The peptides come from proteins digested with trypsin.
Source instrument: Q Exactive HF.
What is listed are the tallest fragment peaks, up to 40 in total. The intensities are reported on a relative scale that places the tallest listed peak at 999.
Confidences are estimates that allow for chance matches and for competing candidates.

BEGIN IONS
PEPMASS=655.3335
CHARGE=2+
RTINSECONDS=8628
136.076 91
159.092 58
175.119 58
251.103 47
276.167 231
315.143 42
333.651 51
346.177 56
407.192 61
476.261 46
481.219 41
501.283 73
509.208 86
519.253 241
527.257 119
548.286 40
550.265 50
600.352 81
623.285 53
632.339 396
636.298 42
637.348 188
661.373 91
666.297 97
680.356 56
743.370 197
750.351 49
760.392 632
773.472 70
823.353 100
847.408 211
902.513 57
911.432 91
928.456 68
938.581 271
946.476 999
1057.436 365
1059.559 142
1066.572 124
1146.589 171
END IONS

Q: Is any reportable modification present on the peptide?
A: No.

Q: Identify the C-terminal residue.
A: Arginine, written R.

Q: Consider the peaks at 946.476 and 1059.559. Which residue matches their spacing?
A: Taking the difference yields 113.083, in agreement with leucine or isoleucine (L/I), residue mass 113.084.

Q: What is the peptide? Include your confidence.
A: YSIWQLGADTR
How sure: confident

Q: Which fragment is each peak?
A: 175.119 -> y1+ +R, 276.167 -> y2+ +T, 519.253 -> y5+ +GAD, 632.339 -> y6+ +L, 760.392 -> y7+ +Q, 946.476 -> y8+ +W, 1059.559 -> y9+ +I, 1146.589 -> y10+ +S, 251.103 -> b2+ +YS, 550.265 -> b4+ +IW, 743.370 -> y7-NH3+, 928.456 -> y8-H2O+, 346.177 -> b3-H2O+, 315.143 -> WQ internal, 136.076 -> Y immonium, 159.092 -> W immonium